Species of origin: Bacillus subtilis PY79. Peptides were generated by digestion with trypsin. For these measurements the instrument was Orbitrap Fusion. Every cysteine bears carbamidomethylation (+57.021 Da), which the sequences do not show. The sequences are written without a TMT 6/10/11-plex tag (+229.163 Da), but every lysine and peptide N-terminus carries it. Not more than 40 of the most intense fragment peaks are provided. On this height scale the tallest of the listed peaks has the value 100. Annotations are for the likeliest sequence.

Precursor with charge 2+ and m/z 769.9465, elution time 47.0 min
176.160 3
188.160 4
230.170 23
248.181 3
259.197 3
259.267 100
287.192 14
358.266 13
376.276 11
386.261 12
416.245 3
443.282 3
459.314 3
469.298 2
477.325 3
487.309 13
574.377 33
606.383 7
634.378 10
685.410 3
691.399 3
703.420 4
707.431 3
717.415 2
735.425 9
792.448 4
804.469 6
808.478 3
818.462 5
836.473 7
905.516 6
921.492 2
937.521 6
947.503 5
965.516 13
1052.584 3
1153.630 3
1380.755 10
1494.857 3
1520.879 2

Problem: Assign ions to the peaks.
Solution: 376.28 [y(1) +K], 477.33 [y(2) +T], 574.38 [y(3) +P], 703.42 [y(4) +E], 804.47 [y(5) +T], 905.52 [y(6) +T], 1052.58 [y(7) +F], 1153.63 [y(8) +T], 287.19 [b(1) +G], 386.26 [b(2) +V], 487.31 [b(3) +T], 634.38 [b(4) +F], 735.43 [b(5) +T], 836.47 [b(6) +T], 965.52 [b(7) +E], 685.41 [y(4)-H2O], 469.30 [b(3)-H2O], 717.42 [b(5)-H2O], 818.46 [b(6)-H2O], 947.50 [b(7)-H2O], 259.20 [a(1)], 358.27 [a(2)], 459.31 [a(3)], 606.38 [a(4)], 707.43 [a(5)], 808.48 [a(6)], 937.52 [a(7)], 230.17 [tag ion]

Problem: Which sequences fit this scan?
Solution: GVTFTTEPTK (secure)

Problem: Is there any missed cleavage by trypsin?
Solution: None.

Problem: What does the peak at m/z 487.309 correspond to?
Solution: The peak at m/z 487.309 is assigned to b(3), which represents the first 3 residues (GVT), charge 1+.